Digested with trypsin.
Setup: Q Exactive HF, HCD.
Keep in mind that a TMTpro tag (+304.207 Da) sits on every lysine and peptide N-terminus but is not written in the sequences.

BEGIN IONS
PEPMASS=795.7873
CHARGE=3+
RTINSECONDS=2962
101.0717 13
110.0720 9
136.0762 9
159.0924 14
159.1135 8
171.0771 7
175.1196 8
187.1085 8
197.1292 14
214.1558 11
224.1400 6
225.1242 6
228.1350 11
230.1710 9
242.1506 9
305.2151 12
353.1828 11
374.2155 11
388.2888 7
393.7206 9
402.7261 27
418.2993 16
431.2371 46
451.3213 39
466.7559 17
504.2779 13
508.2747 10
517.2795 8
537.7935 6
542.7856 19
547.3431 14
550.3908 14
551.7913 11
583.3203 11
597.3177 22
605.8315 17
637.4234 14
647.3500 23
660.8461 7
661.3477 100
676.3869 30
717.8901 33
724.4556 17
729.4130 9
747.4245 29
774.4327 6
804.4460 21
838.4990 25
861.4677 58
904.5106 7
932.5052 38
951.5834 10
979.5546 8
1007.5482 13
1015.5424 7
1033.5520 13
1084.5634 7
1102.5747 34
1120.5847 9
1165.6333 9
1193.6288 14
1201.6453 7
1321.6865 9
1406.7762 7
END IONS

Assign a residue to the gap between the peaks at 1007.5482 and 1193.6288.
Peak-to-peak difference 186.0806; matches tryptophan (W), residue mass 186.0793.

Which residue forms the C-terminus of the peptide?
K (lysine).

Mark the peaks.
  451.3213 y1
  550.3908 y2
  637.4234 y3
  724.4556 y4
  838.4990 y5
  951.5834 y6
  1007.5482 b7
  504.2779 b7++
  1193.6288 b8
  597.3177 b8++
  1321.6865 b9
  661.3477 b9++
  717.8901 b10++
  774.4327 b11++
  979.5546 a7
  1165.6333 a8
  101.0717 imm Q
  159.0924 imm W
  305.2151 intact tag

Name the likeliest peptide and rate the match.
RESGTTAWQLINSSVK
Estimated confidence: 0.99

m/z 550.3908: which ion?
The ion y2 accounts for m/z 550.3908: the last 2 residues (VK), charge 1+.